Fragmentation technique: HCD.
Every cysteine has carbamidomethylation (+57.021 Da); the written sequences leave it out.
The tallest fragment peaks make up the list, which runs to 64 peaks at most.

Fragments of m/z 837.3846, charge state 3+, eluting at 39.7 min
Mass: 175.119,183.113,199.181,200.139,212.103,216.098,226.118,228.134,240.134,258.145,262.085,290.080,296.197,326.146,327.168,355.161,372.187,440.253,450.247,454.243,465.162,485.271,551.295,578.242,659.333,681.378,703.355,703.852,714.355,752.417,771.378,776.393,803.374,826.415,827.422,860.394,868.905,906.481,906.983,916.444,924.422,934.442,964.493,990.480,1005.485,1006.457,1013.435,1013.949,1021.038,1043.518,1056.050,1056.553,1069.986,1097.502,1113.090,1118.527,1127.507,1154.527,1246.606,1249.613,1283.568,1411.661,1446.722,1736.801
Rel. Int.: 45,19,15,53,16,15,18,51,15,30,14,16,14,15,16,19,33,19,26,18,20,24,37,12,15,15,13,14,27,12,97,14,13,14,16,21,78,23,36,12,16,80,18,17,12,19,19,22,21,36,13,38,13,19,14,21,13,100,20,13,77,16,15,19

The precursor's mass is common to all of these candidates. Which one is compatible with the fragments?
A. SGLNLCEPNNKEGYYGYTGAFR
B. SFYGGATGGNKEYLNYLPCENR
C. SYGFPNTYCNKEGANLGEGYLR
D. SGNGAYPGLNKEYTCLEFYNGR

Option A, SGLNLCEPNNKEGYYGYTGAFR.

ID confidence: 99%
Peak labels: 175.119 y1; 200.139 int. LN-CO; 212.103 int. PN; 228.134 int. LN; 240.134 b3-H2O; 258.145 b3; 262.085 int. CE-CO; 290.080 int. CE; 326.146 int. PNN; 355.161 b4-NH3; 372.187 b4; 450.247 y4; 454.243 int. PNNK; 485.271 b5; 551.295 y5; 714.355 y6; 771.378 y7; 860.394 y15-NH3++; 868.905 y15++; 924.422 y16-H2O++; 934.442 y8; 1013.435 y17++; 1069.986 y18++; 1097.502 y9; 1154.527 y10; 1283.568 y11; 1411.661 y12; 1736.801 y15